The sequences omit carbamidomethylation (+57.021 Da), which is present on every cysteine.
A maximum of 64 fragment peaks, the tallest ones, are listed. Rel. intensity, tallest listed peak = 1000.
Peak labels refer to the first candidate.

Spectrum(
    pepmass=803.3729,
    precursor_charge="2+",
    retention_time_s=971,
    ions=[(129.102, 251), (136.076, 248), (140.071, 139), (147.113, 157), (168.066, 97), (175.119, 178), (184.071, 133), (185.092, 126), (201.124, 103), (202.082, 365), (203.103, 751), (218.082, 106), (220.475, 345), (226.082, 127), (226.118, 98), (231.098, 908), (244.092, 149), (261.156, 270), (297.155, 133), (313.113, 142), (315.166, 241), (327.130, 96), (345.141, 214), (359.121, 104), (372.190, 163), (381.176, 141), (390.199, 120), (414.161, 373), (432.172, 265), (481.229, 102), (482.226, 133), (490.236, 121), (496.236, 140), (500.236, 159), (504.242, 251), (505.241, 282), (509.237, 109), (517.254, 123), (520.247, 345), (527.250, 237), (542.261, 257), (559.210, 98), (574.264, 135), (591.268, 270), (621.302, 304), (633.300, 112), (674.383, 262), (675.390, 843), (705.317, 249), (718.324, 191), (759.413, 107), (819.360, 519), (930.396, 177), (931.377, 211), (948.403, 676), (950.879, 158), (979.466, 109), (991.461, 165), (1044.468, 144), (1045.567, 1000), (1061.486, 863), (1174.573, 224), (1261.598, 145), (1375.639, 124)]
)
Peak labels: [(147.113, "y1 +K"), (261.156, "y2 +N"), (390.199, "y3 +E"), (504.242, "y4 +N"), (591.268, "y5 +S"), (705.317, "y6 +N"), (819.360, "y7 +N"), (948.403, "y8 +E"), (1061.486, "y9 +L"), (1174.573, "y10 +L"), (1261.598, "y11 +S"), (1375.639, "y12 +N"), (231.098, "b2 +TE"), (345.141, "b3 +N"), (432.172, "b4 +S"), (129.102, "y1-H2O"), (372.190, "y3-H2O"), (930.396, "y8-H2O"), (931.377, "y8-NH3"), (1044.468, "y9-NH3"), (327.130, "b3-H2O"), (414.161, "b4-H2O"), (527.250, "b5-H2O"), (203.103, "a2"), (184.071, "NS-H2O internal"), (201.124, "SL internal"), (202.082, "NS internal"), (226.082, "EN-H2O internal"), (244.092, "EN internal"), (297.155, "NSL-H2O internal"), (315.166, "NSL internal")]
Peptide: TENSLLENNSNENK, firm
Mods: none; Chemical formula: C63H104N20O29; Backbone bonds with an ion: 12 of 13; From protein: Tetratricopeptide repeat protein, putative (PF3D7_1241900, Q8I510); Protein positions: 174-187; Taxon: Plasmodium falciparum; Precursor neutral mass: 1604.731 Da; Residues whose order the peaks leave open: T1-E2

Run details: Organism of origin: Plasmodium falciparum 3D7. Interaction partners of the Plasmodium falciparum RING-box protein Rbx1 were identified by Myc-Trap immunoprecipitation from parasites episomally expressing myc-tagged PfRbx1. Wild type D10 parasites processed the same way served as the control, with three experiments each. Sample details: genotype: episomal PfRbx1-myc expression; treatment: Myc-Trap immunoprecipitation; extract: anti-Myc immunoprecipitate eluate. Proteins were subjected to digestion with trypsin. These are HCD spectra acquired on Q Exactive HF.